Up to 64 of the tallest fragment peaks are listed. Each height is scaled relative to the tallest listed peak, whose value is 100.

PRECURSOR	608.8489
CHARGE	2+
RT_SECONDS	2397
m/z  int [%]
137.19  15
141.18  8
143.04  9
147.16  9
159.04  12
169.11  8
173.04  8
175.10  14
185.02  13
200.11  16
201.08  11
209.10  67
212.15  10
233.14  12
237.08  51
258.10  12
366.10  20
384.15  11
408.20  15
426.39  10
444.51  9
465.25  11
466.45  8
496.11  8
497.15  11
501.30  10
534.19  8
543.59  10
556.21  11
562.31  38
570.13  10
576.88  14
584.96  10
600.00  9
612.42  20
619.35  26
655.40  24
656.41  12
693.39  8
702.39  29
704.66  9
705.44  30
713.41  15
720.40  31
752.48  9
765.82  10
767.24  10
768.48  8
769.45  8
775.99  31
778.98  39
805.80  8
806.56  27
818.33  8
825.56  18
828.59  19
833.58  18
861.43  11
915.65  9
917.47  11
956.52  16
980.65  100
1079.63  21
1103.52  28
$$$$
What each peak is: y2 = 212.15 | y5 = 465.25 | y6 = 562.31 | y7 = 619.35 | y8 = 720.40 | y9 = 833.58 | y10 = 980.65 | y11 = 1079.63 | b2 = 237.08 | b3 = 384.15 | b4 = 497.15 | b6 = 655.40 | b7 = 752.48 | y1-H2O = 137.19 | y8-H2O = 702.39 | b3-H2O = 366.10 | a2 = 209.10 | p-H2O^2+ = 600.00 | b6 isotope = 656.41
Leading candidate: HVFLTGPPGVGK[Label:13C(6)15N(2)]
Probability correct: 99%
Elemental formula: C51[13C]6H89N13[15N]2O14
Precursor error: -1.9 ppm
Matched intensity: 46%
Cleavages seen: 8 of 11
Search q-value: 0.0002
Neutral mass: 1215.683 Da
Order not shown by the fragments: P8-V10, G11-K12

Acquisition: The biological source of the sample is Homo sapiens. The sample: strain: HEK293 Flp-In T-REx; material: whole cell lysate; medium: SILAC DMEM high glucose with 10% dialyzed FBS; time: 72 h after siRNA transfection; silac mix: TRABD siRNA versus non-targeting siRNA. Digestion was done with trypsin. The instrument was Orbitrap Ascend, and the fragmentation method was HCD. Fragment masses are of low resolution, good to about 0.5 m/z.